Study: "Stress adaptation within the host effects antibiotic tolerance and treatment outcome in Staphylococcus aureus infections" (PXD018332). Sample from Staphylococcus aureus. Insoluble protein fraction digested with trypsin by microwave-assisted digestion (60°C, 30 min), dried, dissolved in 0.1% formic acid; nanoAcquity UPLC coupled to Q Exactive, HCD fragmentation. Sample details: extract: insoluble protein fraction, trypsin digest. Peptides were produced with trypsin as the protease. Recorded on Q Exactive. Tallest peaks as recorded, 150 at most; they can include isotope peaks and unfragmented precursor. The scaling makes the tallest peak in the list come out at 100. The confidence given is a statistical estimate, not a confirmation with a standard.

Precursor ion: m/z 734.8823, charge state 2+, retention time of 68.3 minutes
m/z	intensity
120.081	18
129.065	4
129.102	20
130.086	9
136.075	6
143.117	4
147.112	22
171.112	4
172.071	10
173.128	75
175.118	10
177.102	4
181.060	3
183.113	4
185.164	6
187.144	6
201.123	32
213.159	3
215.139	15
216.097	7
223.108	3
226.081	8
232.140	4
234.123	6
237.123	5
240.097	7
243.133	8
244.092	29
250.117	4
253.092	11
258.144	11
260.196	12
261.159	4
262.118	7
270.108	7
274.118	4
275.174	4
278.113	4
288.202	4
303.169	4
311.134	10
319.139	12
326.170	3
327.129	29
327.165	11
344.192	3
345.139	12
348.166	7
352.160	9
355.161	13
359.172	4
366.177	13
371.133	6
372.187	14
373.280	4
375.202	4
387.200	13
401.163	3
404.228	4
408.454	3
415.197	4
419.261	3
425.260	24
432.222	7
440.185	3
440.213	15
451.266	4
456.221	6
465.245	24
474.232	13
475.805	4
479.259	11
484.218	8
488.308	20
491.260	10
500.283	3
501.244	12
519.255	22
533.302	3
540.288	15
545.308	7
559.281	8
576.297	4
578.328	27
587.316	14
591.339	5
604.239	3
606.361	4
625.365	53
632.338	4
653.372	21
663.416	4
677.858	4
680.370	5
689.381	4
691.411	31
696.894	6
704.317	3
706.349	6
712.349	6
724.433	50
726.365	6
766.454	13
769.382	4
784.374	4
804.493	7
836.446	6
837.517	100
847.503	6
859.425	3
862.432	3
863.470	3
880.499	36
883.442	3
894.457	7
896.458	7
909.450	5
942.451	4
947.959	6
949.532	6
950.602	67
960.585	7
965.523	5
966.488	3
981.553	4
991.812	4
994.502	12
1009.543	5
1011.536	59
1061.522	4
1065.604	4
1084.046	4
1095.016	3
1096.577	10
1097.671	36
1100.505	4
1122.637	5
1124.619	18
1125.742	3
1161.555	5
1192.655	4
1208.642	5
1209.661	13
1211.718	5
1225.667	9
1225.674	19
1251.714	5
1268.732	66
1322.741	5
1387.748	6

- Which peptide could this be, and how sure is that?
  NETIMNIIDHIR
Confidence: secure, 99%
Runners-up: none found

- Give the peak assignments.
  y1 (175.12), a2 (216.10), b2-H2O (226.08), b2 (244.09), y2 (288.20), b3-H2O (327.13), b3 (345.14), IMN internal (359.17), IDH internal (366.18), y3 (425.26), b4-H2O (440.21), IIDH internal (479.26), y4 (540.29), y5 (653.37), y11 2+ (677.86), precursor-NH3 2+ (726.37), y6 (766.45), y7-NH3 (863.47), y7 (880.50), y8 (1011.54), y9 (1124.62), y10-NH3 (1208.64), y10 (1225.67)
Apparently also in the isolation window: SLGNFILVHDIIK, 2+, precursor 734.93. Ions: y1 (147.11), b2 (201.12), b3 (258.14), y2 (260.20), b4 (372.19), y3 (373.28), y4 (488.31), b5 (519.26), y5 (625.37), b6 (632.34), y6 (724.43), y7 (837.52), y8 (950.60), b9 (981.55), b10 (1096.58), y9 (1097.67), b11 (1209.66), y10 (1211.72), y11 (1268.73), b12 (1322.74)